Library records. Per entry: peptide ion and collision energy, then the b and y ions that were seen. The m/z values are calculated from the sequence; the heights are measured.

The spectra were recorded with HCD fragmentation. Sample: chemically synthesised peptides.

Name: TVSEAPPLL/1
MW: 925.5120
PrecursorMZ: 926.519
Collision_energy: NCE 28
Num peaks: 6
342.239 4 y3
439.292 100 y4
488.235 2 b5
510.329 4 y5
585.288 2 b6
795.425 2 b8

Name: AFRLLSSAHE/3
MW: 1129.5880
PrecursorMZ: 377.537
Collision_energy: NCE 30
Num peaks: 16
148.060 4 y1
188.111 8 b3²⁺
219.113 6 b2
244.653 5 b4²⁺
265.614 5 y5²⁺
285.119 100 y2
356.156 24 y3
375.214 76 b3
443.188 26 y4
456.749 29 y8²⁺
488.298 52 b4
530.221 67 y5
530.283 13 y9²⁺
601.382 13 b5
643.305 5 y6
775.446 32 b7

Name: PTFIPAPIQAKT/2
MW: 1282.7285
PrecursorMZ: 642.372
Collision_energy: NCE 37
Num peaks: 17
199.108 58 b2
248.160 8 y2
319.198 5 y3
346.176 91 b3
413.245 5 y8²⁺
447.256 20 y4
459.260 11 b4
556.313 3 b5
560.340 4 y5
627.350 9 b6
657.393 65 y6
728.430 10 y7
825.483 100 y8
837.487 3 b8
938.567 11 y9
1085.635 5 y10
1186.683 3 y11

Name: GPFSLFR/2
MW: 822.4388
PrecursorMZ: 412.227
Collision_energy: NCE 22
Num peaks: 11
155.081 59 b2
175.119 5 y1
302.150 15 b3
322.187 15 y2
335.190 7 y5²⁺
383.716 37 y6²⁺
389.182 5 b4
435.271 22 y3
502.266 2 b5
522.303 89 y4
669.372 100 y5

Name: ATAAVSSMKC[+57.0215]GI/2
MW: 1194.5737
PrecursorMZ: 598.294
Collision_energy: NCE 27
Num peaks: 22
132.102 4 y1
173.092 10 b2
189.123 5 y2
244.129 14 b3
315.166 42 b4
349.154 8 y3
414.235 18 b5
441.215 2 y8²⁺
477.249 13 y4
501.267 3 b6
512.252 3 y10²⁺
532.747 1 b11²⁺
588.299 2 b7
608.289 11 y5
695.321 24 y6
719.339 2 b8
782.354 100 y7
881.422 42 y8
952.459 20 y9
1007.465 4 b10
1023.496 17 y10
1064.486 5 b11

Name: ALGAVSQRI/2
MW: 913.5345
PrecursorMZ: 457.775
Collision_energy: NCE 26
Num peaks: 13
185.128 21 b2
242.150 16 b3
288.203 1 y2
301.685 3 y5²⁺
313.187 9 b4
412.255 3 b5
416.262 4 y3
422.256 4 y8²⁺
503.294 32 y4
602.362 30 y5
673.399 10 y6
730.421 100 y7
843.505 1 y8

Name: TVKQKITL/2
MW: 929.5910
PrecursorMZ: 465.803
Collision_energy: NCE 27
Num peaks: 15
132.102 17 y1
201.123 36 b2
233.150 61 y2
329.218 3 b3
346.234 2 y3
349.732 9 b6²⁺
365.745 75 y6²⁺
400.255 26 b7²⁺
415.279 16 y7²⁺
474.329 12 y4
585.372 19 b5
602.387 24 y5
698.456 34 b6
730.482 100 y6
829.551 2 y7

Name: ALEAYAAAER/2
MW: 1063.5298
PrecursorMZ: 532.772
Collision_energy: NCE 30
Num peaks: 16
175.119 8 y1
185.128 73 b2
259.140 1 y5²⁺
304.162 6 y2
314.171 38 b3
340.672 6 y6²⁺
375.199 22 y3
385.208 17 b4
446.236 43 y4
497.254 4 y9²⁺
517.273 73 y5
548.271 3 b5
619.309 1 b6
680.336 84 y6
751.373 87 y7
880.416 100 y8

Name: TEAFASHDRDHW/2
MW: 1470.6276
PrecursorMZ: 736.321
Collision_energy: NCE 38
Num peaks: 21
205.097 3 y1
231.098 100 b2
302.135 59 b3
342.156 10 y2
433.189 6 y6²⁺
449.203 4 b4
457.183 2 y3
476.705 5 y7²⁺
512.223 5 y8²⁺
585.757 6 y9²⁺
613.284 21 y4
621.276 7 y10²⁺
634.276 3 b11²⁺
728.311 13 y5
859.358 2 b8
865.370 15 y6
952.402 33 y7
1023.439 33 y8
1130.486 6 b10
1170.508 16 y9
1241.545 13 y10

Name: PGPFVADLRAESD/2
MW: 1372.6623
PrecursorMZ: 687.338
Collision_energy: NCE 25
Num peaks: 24
134.045 6 y1
155.081 18 b2
221.077 14 y2
252.134 4 b3
350.119 5 y3
399.203 33 b4
421.157 3 y4
498.271 56 b5
512.782 5 b10²⁺
569.308 33 b6
577.304 28 b11²⁺
610.301 100 y11²⁺
620.820 33 b12²⁺
638.812 17 y12²⁺
684.335 33 b7
690.342 43 y6
805.369 70 y7
876.406 69 y8
953.520 3 b9
975.474 31 y9
1122.543 12 y10
1153.600 4 b11
1219.595 12 y11
1276.617 15 y12

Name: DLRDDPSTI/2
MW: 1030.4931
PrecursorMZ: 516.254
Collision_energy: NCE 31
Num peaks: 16
132.102 29 y1
229.118 2 b2
233.150 34 y2
250.627 1 b4²⁺
308.140 6 b5²⁺
356.667 4 b6²⁺
385.219 6 b3
400.183 1 b7²⁺
417.234 2 y4
450.707 1 b8²⁺
500.246 18 b4
615.273 100 b5
712.326 13 b6
799.358 40 b7
803.389 3 y7
900.406 27 b8

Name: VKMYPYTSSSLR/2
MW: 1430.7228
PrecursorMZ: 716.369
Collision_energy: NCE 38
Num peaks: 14
175.119 11 y1
228.171 20 b2
359.211 18 b3
455.735 4 y8²⁺
462.267 2 y4
522.274 4 b4
537.267 1 y9²⁺
549.299 5 y5
650.347 9 y6
666.834 1 y11²⁺
813.410 11 y7
910.463 100 y8
1073.526 29 y9
1204.567 38 y10